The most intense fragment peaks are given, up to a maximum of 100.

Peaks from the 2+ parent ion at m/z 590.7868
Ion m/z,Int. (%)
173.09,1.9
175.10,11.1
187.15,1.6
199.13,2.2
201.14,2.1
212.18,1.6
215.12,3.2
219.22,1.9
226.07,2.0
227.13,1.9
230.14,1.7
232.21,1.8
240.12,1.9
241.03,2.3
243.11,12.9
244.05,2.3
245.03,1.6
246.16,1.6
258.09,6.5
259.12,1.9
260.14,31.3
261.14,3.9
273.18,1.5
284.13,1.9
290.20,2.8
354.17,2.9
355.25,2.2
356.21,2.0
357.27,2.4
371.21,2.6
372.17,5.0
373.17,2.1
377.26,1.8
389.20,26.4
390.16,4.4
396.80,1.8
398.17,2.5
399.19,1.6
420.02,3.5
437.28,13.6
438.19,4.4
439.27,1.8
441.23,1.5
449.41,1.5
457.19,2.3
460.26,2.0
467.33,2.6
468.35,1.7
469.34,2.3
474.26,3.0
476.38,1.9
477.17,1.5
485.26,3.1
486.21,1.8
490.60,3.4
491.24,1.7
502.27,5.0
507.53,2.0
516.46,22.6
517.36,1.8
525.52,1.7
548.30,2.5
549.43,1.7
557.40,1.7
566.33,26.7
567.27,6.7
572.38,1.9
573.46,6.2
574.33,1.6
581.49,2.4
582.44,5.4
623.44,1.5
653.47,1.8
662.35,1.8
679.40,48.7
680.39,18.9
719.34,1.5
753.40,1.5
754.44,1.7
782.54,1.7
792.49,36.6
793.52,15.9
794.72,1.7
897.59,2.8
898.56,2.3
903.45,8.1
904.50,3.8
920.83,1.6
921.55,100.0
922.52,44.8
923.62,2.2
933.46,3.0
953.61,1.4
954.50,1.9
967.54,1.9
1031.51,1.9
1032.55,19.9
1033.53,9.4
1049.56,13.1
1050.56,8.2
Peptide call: MQEIIEFDR
Confidence: confident, 99%
Other possibilities: none found
Chemical formula: C51H81N13O17S | Monoisotopic mass: 1179.5594 Da | Mass error: -0.3 ppm | Cleavages seen: 8 of 8 | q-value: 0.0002 | Measured neutral mass: 1179.559 Da | Residues whose order the peaks leave open: none
Labelled peaks: y1+ at 175.10; b2-NH3+ at 243.11; b2+ at 260.14; y2+ at 290.20; b3-H2O+ at 371.21; b3-NH3+ at 372.17; b3+ at 389.20; b3+ M+1 at 390.16; y3+ at 437.28; y3+ M+1 at 438.19; a4+ at 474.26; b4-NH3+ at 485.26; b4+ at 502.27; y8-H2O++ at 516.46; y4-H2O+ at 548.30; y4+ at 566.33; y4+ M+1 at 567.27; y5+ at 679.40; y5+ M+1 at 680.39; y6+ at 792.49; y6+ M+1 at 793.52; y7-H2O+ at 903.45; y7+ at 921.55; y7+ M+1 at 922.52; y8-NH3+ at 1032.55; y8-NH3+ M+1 at 1033.53; y8+ at 1049.56; y8+ M+1 at 1050.56

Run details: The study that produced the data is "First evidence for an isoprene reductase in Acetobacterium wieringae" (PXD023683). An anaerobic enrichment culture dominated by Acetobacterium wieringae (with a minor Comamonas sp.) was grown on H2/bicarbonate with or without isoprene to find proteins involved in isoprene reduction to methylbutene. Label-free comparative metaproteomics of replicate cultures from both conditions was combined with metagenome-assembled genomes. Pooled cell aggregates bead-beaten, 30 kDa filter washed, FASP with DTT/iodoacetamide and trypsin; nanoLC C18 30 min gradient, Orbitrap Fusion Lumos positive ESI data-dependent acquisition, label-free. Conditions of this sample: organism: enrichment culture (Acetobacterium wieringae and Comamonas sp.); material: cells; medium: H2/bicarbonate minimal medium; treatment: no isoprene; time: 10 days. Digested with trypsin. For these measurements the instrument was Orbitrap Fusion Lumos and fragmentation was done by HCD. Expect fragment mass errors of up to 0.5 m/z.